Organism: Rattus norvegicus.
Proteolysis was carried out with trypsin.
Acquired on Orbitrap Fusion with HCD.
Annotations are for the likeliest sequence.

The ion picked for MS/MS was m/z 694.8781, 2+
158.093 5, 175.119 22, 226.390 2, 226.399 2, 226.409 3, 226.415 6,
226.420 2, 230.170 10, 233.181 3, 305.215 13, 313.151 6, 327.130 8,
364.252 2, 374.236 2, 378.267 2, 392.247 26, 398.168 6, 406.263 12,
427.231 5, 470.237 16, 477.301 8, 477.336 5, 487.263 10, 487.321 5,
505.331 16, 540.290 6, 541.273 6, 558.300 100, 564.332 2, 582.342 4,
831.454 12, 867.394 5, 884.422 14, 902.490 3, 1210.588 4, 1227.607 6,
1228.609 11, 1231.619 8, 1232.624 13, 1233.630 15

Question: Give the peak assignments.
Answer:
158.093  y1-NH3
175.119  y1
305.215  intact tag
313.151  int. APSG
327.130  int. PND
364.252  a1
392.247  b1
398.168  int. PNDA
470.237  y5-NH3
477.336  a2
487.263  y5
487.321  b2-H2O
505.331  b2
540.290  y6-H2O
541.273  y6-NH3
558.300  y6
831.454  b5
867.394  y9-NH3
884.422  y9
902.490  b6

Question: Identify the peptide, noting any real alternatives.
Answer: [+304.2071]-SLPNDAPSGAR (prob. 0.99)

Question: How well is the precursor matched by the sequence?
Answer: Calculation gives m/z 694.8763, hence an error of +2.6 ppm.